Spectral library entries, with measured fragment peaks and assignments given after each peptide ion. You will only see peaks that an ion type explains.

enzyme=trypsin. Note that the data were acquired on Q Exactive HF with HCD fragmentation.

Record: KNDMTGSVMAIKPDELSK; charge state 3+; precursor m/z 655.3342
101.11	4	a1
104.05	20	M immonium
129.10	100	y1-H2O
130.09	8	y1-NH3
147.11	15	y1
213.09	4	int PD
216.13	5	y2-H2O
226.12	7	b2-NH3
230.08	4	int ND
234.14	17	y2
242.19	3	int IK
243.15	2	b2
342.13	9	int PDE
347.23	6	y3
358.17	2	b3
361.12	3	int NDM
455.21	7	int PDEL
458.26	2	y4-H2O
476.27	7	y4
670.34	4	y6-H2O
688.35	45	y6
716.30	4	b7-H2O
734.32	7	b7
816.36	2	b8-NH3
816.44	14	y7
833.38	13	b8
929.53	8	y8
964.42	6	b9
1000.57	9	y9
1035.46	8	b10
1131.62	7	y10
1148.55	4	b11
1149.54	5	b11 iso1
Confidence: almost certain

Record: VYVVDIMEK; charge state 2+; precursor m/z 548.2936
104.05	58	M immonium
129.10	22	y1-H2O
130.09	14	y1-NH3
136.08	100	Y immonium
147.11	26	y1
235.14	64	a2
263.14	31	b2
276.16	6	y2
314.17	9	int VVD
407.20	11	y3
520.28	13	y4
635.31	7	y5
734.38	16	y6
833.44	29	y7
996.51	8	y8
Confidence: almost certain

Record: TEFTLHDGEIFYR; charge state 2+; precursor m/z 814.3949
110.07	56	H immonium
120.08	60	F immonium
136.08	40	Y immonium
175.12	32	y1
187.14	9	int TL-CO
203.10	43	a2
215.14	18	int TL
231.10	100	b2
231.11	13	int FT-H2O
249.12	19	int FT
253.09	21	int HD
378.17	25	b3
461.20	27	b4-H2O
479.21	21	b4
518.75	17	y8^2+
519.25	18	y8^2+ iso1
598.33	18	y4
784.40	71	y6
899.42	59	y7
1036.48	96	y8
1149.56	26	y9
1250.61	18	y10
Confidence: almost certain